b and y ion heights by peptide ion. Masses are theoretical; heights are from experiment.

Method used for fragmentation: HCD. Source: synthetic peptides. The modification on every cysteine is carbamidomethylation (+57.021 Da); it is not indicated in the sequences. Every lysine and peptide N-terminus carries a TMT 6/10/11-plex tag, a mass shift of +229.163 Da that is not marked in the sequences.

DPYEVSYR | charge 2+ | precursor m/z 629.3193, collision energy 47
- 175.119 (60) <y1>;
- 338.182 (13) <y2>;
- 345.197 (100) <b1>;
- 425.214 (11) <y3>;
- 442.250 (23) <b2>;
- 524.283 (26) <y4>;
- 605.313 (30) <b3>;
- 653.325 (6) <y5>;
- 734.356 (45) <b4>;
- 816.389 (6) <y6>;
- 833.424 (5) <b5>;
- 913.441 (61) <y7>;
- 920.456 (2) <b6>

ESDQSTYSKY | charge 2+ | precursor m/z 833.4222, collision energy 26
- 359.213 (22) <b1>;
- 446.245 (9) <b2>;
- 539.339 (8) <y2>;
- 561.272 (100) <b3>;
- 626.371 (18) <y3>;
- 689.330 (15) <b4>;
- 742.885 (68) <b9(2+)>;
- 776.362 (13) <b5>;
- 789.434 (12) <y4>;
- 877.410 (11) <b6>;
- 890.482 (13) <y5>;
- 977.514 (19) <y6>;
- 1040.473 (14) <b7>;
- 1105.573 (71) <y7>;
- 1127.505 (10) <b8>;
- 1220.600 (8) <y8>;
- 1307.632 (30) <y9>

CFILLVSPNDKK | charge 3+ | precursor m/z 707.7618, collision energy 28
- 367.270 (100) <y2(2+)>;
- 530.332 (67) <y5(2+)>;
- 573.848 (67) <y6(2+)>;
- 736.466 (33) <y9(2+)>

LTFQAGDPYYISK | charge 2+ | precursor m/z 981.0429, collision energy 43
- 343.254 (100) <b1>;
- 376.276 (55) <y1>;
- 444.302 (84) <b2>;
- 463.308 (81) <y2>;
- 576.392 (30) <y3>;
- 591.370 (38) <b3>;
- 719.429 (46) <b4>;
- 739.455 (21) <y4>;
- 790.466 (14) <b5>;
- 847.488 (10) <b6>;
- 902.518 (4) <y5>;
- 962.514 (48) <b7>;
- 999.571 (33) <y6>;
- 1059.567 (2) <b8>;
- 1171.620 (2) <y8>;
- 1222.631 (3) <b9>;
- 1242.657 (2) <y9>

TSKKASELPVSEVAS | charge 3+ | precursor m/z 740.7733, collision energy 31
- 106.050 (9) <y1>;
- 177.087 (27) <y2>;
- 276.155 (5) <y3>;
- 602.405 (5) <b5(2+)>;
- 710.442 (32) <b7(2+)>;
- 766.984 (59) <b8(2+)>;
- 815.511 (5) <b9(2+)>;
- 865.045 (32) <b10(2+)>;
- 908.561 (18) <b11(2+)>;
- 973.082 (100) <b12(2+)>;
- 1022.617 (18) <b13(2+)>

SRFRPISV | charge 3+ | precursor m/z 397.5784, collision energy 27
- 118.086 (73) <y1>;
- 205.118 (100) <y2>;
- 237.155 (65) <b2(2+)>;
- 388.740 (38) <b4(2+)>;
- 415.255 (15) <y4>;
- 437.266 (27) <b5(2+)>;
- 437.767 (15) <y7(2+)>;
- 473.303 (12) <b2>;
- 493.809 (19) <b6(2+)>;
- 537.325 (19) <b7(2+)>;
- 718.425 (23) <y6>

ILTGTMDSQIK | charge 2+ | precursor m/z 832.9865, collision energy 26
- 343.254 (83) <b1>;
- 376.276 (67) <y1>;
- 456.338 (50) <b2>;
- 557.386 (33) <b3>;
- 704.450 (100) <y4>;
- 819.477 (17) <y5>;
- 961.523 (83) <b7>;
- 1108.587 (33) <y8>;
- 1209.635 (50) <y9>;
- 1289.697 (33) <b10>;
- 1322.719 (50) <y10>

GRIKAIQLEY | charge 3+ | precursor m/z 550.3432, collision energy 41
- 182.081 (35) <y1>;
- 222.150 (6) <b2(2+)>;
- 287.192 (3) <b1>;
- 311.124 (1) <y2>;
- 443.293 (5) <b2>;
- 457.321 (12) <b4(2+)>;
- 492.840 (19) <b5(2+)>;
- 549.382 (48) <b6(2+)>;
- 556.377 (4) <b3>;
- 613.411 (100) <b7(2+)>;
- 669.953 (13) <b8(2+)>;
- 734.474 (10) <b9(2+)>;
- 913.635 (4) <b4>;
- 984.672 (2) <b5>;
- 1097.756 (5) <b6>;
- 1225.814 (3) <b7>